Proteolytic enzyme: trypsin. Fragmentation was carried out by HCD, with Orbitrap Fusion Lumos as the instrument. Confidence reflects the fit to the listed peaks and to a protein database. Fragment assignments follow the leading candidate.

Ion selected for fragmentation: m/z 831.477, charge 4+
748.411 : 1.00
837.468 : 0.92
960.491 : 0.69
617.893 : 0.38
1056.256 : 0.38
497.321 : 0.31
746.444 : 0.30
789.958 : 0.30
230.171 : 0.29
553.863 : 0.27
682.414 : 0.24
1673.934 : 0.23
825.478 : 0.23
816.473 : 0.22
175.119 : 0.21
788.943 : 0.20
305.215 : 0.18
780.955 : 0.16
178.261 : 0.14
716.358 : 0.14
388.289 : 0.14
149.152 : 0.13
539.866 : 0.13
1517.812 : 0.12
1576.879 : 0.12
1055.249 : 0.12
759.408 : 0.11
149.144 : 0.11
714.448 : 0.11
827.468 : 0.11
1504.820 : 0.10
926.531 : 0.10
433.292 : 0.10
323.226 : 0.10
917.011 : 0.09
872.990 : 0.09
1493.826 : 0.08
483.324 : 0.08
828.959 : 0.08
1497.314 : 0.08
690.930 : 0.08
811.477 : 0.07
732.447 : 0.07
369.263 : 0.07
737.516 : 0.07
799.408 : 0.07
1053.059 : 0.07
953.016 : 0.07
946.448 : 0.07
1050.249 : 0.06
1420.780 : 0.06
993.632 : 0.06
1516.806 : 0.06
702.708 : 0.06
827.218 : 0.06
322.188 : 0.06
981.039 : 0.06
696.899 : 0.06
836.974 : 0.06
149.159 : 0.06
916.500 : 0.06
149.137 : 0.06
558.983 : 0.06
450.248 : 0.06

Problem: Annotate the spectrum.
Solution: 175.119 = y1 +R; 322.188 = y2 +F; 450.248 = y3 +Q; 748.411 = y6 +GQL; 960.491 = y8 +PD; 696.899 = y9²⁺ +K(tmtpro); 1576.879 = y11 +PS; 788.943 = y11²⁺; 1673.934 = y12 +P; 837.468 = y12²⁺; 872.990 = y13²⁺ +A; 916.500 = y14²⁺ +S; 737.516 = b1 +(tmtpro)-K(tmtpro); 369.263 = b1²⁺; 433.292 = b2²⁺ +Q; 993.632 = b3 +Q; 497.321 = b3²⁺; 553.863 = b4²⁺ +L; 617.893 = b5²⁺ +Q; 682.414 = b6²⁺ +E; 746.444 = b7²⁺ +Q; 789.958 = b8²⁺ +S; 825.478 = b9²⁺ +A; 1050.249 = b20³⁺; 828.959 = y12-NH3²⁺; 780.955 = b8-H2O²⁺; 816.473 = b9-H2O²⁺; 827.218 = parent-NH3⁴⁺; 714.448 = internal-PPSK(tmtpro); 926.531 = internal-PPSK(tmtpro)PD; 305.215 = tag ion; 827.468 = parent-NH3⁴⁺ iso1

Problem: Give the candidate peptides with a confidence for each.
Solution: (tmtpro)-K(tmtpro)QQLQEQSAPPSK(tmtpro)PDGQLQFR
Confidence: very high
Runners-up: n/a

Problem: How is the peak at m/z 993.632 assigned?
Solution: m/z 993.632: b3, the first 3 residues (KQQ), charge 1+.

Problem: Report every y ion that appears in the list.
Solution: y1, y2, y3, y6, y8, y9, y11, y12, y13 and y14.

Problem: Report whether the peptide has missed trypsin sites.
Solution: Count: 1. Location: after K1.